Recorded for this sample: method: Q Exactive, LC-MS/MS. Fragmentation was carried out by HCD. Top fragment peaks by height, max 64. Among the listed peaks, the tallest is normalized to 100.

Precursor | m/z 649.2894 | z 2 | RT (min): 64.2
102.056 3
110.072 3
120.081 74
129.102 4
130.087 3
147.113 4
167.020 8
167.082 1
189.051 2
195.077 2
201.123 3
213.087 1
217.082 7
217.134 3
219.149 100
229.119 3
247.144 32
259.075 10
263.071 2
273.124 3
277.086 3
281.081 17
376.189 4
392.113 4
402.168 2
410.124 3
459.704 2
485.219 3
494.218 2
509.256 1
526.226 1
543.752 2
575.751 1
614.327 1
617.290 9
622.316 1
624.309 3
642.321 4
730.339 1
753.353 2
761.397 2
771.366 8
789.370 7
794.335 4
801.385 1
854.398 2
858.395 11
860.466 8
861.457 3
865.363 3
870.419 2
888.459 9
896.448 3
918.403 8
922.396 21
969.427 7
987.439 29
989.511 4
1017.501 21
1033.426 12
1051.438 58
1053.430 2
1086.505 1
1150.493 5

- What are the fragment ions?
  281.081: y2+, 410.124: y3+, 794.335: y6+, 922.396: y8+, 1051.438: y9+, 526.226: y9++, 575.751: y10++, 247.144: b2+, 376.189: b3+, 888.459: b8+, 1017.501: b9+, 509.256: b9++, 217.082: y2-CH4SO+, 263.071: y2-H2O+, 392.113: y3-H2O+, 730.339: y6-CH4SO+, 858.395: y8-CH4SO+, 987.439: y9-CH4SO+, 1033.426: y9-H2O+, 1086.505: y10-CH4SO+, 219.149: a2+, 860.466: a8+, 989.511: a9+, 617.290: prec-CH4SO++, 201.123: int VE-CO, 229.119: int VE, 259.075: int EM(ox)-H2O, 277.086: int EM(ox), 102.056: imm. E, 120.081: imm. F

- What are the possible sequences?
  - FVEGAREVEM(ox)D - 0.99

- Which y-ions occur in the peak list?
  y2, y3, y6, y8, y9 and y10.

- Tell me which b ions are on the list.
  b2, b3, b8 and b9.

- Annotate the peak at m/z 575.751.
  You are looking at y10++ at m/z 575.751, which corresponds to the last 10 residues (VEGAREVEMD), charge 2+.